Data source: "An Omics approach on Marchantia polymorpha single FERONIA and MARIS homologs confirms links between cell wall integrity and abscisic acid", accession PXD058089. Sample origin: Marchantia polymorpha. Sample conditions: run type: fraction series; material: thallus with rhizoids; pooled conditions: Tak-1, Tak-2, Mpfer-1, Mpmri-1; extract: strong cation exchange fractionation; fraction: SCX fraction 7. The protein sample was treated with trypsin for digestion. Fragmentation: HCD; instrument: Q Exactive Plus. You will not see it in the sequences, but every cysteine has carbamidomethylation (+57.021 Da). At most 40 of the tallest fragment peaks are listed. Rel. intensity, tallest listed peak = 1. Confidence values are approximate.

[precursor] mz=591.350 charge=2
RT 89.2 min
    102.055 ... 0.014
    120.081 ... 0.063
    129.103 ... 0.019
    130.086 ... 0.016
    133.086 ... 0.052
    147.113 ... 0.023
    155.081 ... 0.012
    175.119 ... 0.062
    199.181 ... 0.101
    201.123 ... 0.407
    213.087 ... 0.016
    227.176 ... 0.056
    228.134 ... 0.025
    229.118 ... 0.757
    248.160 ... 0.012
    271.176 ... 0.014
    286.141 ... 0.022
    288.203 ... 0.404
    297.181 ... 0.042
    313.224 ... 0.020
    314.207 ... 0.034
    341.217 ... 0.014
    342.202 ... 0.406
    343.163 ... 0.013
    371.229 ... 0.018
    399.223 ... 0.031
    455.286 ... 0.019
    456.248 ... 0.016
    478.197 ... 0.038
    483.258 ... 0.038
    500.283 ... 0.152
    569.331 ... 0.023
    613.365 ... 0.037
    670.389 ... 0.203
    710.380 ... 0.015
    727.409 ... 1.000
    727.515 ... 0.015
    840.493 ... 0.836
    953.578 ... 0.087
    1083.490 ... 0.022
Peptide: DLILGGLPDLR [high]
Mods: none; Formula: C53H92N14O16; Calculated mass: 1180.6816 Da; Intensity explained: 91%; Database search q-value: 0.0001; Precursor neutral mass: 1180.685 Da; Residues the ladder does not order: D1-L2, P8-D9
Ions assigned: 727.409 = y7, 840.493 = y8, 229.118 = b2, 201.123 = a2, 342.202 = b3, 288.203 = y2, 670.389 = y6, 500.283 = y4, 199.181 = LI-28 internal, 953.578 = y9, 175.119 = y1, 227.176 = LI internal, 483.258 = y4-17, 613.365 = y5, 314.207 = a3, 228.134 = LGG internal, 569.331 = b6, 455.286 = b4, 213.087 = PD internal, 710.380 = y7-17, 271.176 = y2-17, 341.217 = ILGG internal